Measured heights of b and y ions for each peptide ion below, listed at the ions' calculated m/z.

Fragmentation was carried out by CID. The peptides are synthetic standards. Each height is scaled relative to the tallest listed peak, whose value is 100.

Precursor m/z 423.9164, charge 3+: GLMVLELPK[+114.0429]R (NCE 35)
171.113 10 b2
175.119 1 y1
302.153 5 b3
314.200 7 y4++
401.222 6 b4
417.257 5 y2
435.264 18 y6++
484.798 35 y7++
514.310 17 y3
550.318 100 y8++
606.860 1 y9++
627.394 4 y4
643.348 5 b6
756.436 4 y5
869.520 2 y6

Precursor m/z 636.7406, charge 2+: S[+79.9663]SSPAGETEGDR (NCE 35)
255.038 1 b2
290.146 3 y2
342.070 18 b3
347.167 17 y3
417.683 3 y8++
466.209 53 y9++
476.210 24 y4
509.725 2 y10++
510.160 21 b5
553.241 7 y11++
567.181 8 b6
577.258 91 y5
696.224 10 b7
706.300 22 y6
763.322 91 y7
797.271 6 b8
834.359 13 y8
926.314 4 b9
931.412 100 y9
1098.362 16 b11

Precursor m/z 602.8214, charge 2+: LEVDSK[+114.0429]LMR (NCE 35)
175.119 7 y1
243.134 57 b2
306.159 23 y2
331.194 2 y4++
342.202 11 b3
374.710 11 y5++
393.703 1 b6++
419.243 22 y3
432.224 4 y6++
457.229 13 b4
481.758 94 y7++
515.766 44 b8++
544.261 13 b5
546.279 36 y8++
661.381 15 y4
748.413 38 y5
786.399 12 b6
863.440 63 y6
899.483 19 b7
962.509 100 y7
1030.524 22 b8
1091.551 3 y8

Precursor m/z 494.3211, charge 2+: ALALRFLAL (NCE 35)
185.128 24 b2
203.139 49 y2
256.166 13 b3
316.223 3 y3
366.742 2 y6++
369.250 8 b4
393.255 8 b7++
402.261 24 y7++
428.774 92 b8++
458.803 6 y8++
463.292 22 y4
525.351 13 b5
619.393 23 y5
672.419 7 b6
732.477 18 y6
785.503 100 b7
803.514 62 y7
856.540 34 b8

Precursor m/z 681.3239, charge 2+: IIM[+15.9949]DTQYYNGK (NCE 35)
204.134 4 y2
227.175 12 b2
318.177 20 y3
374.211 24 b3
481.241 40 y4
489.238 10 b4
568.240 100 y9++
590.285 16 b5
624.782 38 y10++
644.304 44 y5
718.344 18 b6
772.362 27 y6
873.410 22 y7
881.407 22 b7
988.437 59 y8
1044.471 18 b8
1135.472 86 y9
1158.514 11 b9
1215.535 2 b10
1248.557 1 y10

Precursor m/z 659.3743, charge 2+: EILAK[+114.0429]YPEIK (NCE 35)
243.134 10 b2
260.197 14 y2
356.218 7 b3
389.239 2 y3
427.255 23 b4
446.250 11 y6++
481.769 25 y7++
486.292 65 y4
529.779 1 b8++
538.311 100 y8++
594.853 7 y9++
649.356 58 y5
669.393 8 b5
832.456 18 b6
891.493 46 y6
929.509 3 b7
962.531 42 y7
1058.552 7 b8
1075.615 19 y8
1171.636 10 b9

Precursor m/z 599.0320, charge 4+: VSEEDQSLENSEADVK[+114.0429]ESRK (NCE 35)
187.108 2 b2
421.549 4 y10+++
430.751 4 y6++
445.193 7 b4
459.564 6 y11+++
502.578 5 y12+++
523.783 8 y8++
540.273 15 y13+++
560.220 4 b5
569.283 11 y14+++
588.304 11 y9++
611.969 1 y15+++
631.820 17 y10++
650.312 3 y16+++
688.278 45 b6
693.326 4 y17+++
736.340 21 y18+++
753.363 100 y12++
761.426 1 y5
765.351 18 y19+++
775.310 12 b7
809.905 8 y13++
853.421 17 y14++
888.395 4 b8
1017.437 2 b9

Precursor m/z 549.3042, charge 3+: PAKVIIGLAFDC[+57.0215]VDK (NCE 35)
169.097 5 b2
262.140 6 y2
297.192 3 b3
311.718 5 b6++
318.637 2 y5++
340.229 5 b7++
361.208 6 y3
392.171 46 y6++
396.261 3 b4
396.771 29 b8++
427.689 31 y7++
432.289 42 b9++
484.231 8 y8++
505.823 22 b10++
509.345 9 b5
512.742 11 y9++
521.239 43 y4
563.337 6 b11++
569.284 5 y10++
622.429 14 b6
625.826 3 y11++
636.266 62 y5
643.352 6 b12++
675.360 3 y12++
679.450 23 b7
692.886 6 b13++
739.408 5 y13++
750.400 51 b14++
774.926 51 y14++
783.334 100 y6
792.534 26 b8
854.371 55 y7
863.571 23 b9
967.455 2 y8
1024.477 8 y9

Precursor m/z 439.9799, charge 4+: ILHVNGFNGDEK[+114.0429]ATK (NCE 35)
147.113 7 y1
182.621 4 b3++
227.175 7 b2
230.798 2 y5+++
248.160 7 y2
269.140 2 y6+++
281.171 3 y4++
288.147 3 y7+++
289.176 2 b5++
317.687 8 b6++
319.198 18 y3
326.161 8 y8+++
345.693 8 y5++
364.234 9 b3
375.184 8 y9+++
391.221 9 b7++
394.191 10 y10+++
403.206 14 y6++
431.717 29 y7++
432.206 7 y11+++
448.243 6 b8++
463.303 7 b4
465.228 12 y12+++
476.754 7 b9++
480.241 13 b12+++
488.738 21 y8++
503.920 9 b13+++
510.915 31 y13+++
534.267 47 b10++
537.602 15 b14+++
548.609 71 y14+++
561.336 100 y4
562.273 10 y9++
577.346 10 b5
590.783 10 y10++
598.788 6 b11++
634.367 2 b6
647.805 3 y11++
690.378 4 y5
697.339 3 y12++
719.857 2 b12++
755.376 3 b13++
765.868 3 y13++
781.436 3 b7
805.405 1 y6

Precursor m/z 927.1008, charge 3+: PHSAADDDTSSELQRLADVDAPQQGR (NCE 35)
464.225 2 b5
579.252 3 b6
585.310 3 y5
656.347 38 y6
694.279 2 b7
727.805 1 b14++
771.374 2 y7
783.921 4 y14++
805.856 2 b15++
809.306 6 b8
848.442 1 y15++
862.398 4 b16++
870.443 20 y8
891.958 10 y16++
897.916 100 b17++
910.354 5 b9
955.430 10 b18++
985.470 8 y9
1004.964 3 b19++
1043.512 12 y19++
1056.507 2 y10
1062.477 24 b20++
1084.418 3 b11
1097.996 3 b21++
1101.025 18 y20++
1158.539 14 y21++
1169.591 3 y11
1194.057 13 y22++
1210.552 1 b23++
1213.460 1 b12
1229.576 23 y23++
1273.092 89 y24++
1274.581 23 b24++
1303.092 1 b25++
1341.621 2 y25++

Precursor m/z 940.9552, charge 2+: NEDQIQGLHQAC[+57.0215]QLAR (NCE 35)
359.120 7 b3
487.178 17 b4
492.246 3 y8++
548.788 1 y9++
577.298 2 y10++
582.276 2 b10++
600.262 11 b5
641.328 3 y11++
647.329 20 y5
697.810 10 b12++
718.366 43 y6
728.321 4 b6
761.839 31 b13++
785.342 3 b7
818.381 1 b14++
819.412 34 y14++
846.425 56 y7
853.899 2 b15++
883.934 7 y15++
898.427 9 b8
983.484 100 y8
1035.485 24 b9
1096.568 15 y9
1153.589 91 y10
1163.544 23 b10
1234.581 13 b11
1281.648 57 y11
1394.612 17 b12
1522.670 5 b13
1635.754 5 b14
1637.818 1 y14
1706.792 10 b15

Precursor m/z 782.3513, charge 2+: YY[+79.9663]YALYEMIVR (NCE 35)
274.187 6 y2
387.271 7 y3
407.100 28 b2
518.312 21 y4
570.164 24 b3
641.201 32 b4
647.354 48 y5
700.820 2 y10++
754.285 55 b5
810.418 100 y6
917.348 24 b6
923.502 44 y7
994.539 28 y8
1046.391 12 b7
1157.602 44 y9
1177.431 7 b8
1290.515 10 b9
1389.584 8 b10
1400.632 3 y10

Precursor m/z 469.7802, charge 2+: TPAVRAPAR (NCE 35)
175.119 76 y1
199.108 14 b2
246.156 3 y2
270.145 20 b3
285.677 8 y5++
298.679 4 b6++
335.211 19 y6++
343.209 39 y3
347.206 4 b7++
369.213 16 b4
370.730 53 y7++
382.724 6 b8++
414.246 71 y4
419.256 78 y8++
525.314 30 b5
570.347 11 y5
596.352 19 b6
669.415 8 y6
693.404 6 b7
740.453 6 y7
764.441 100 b8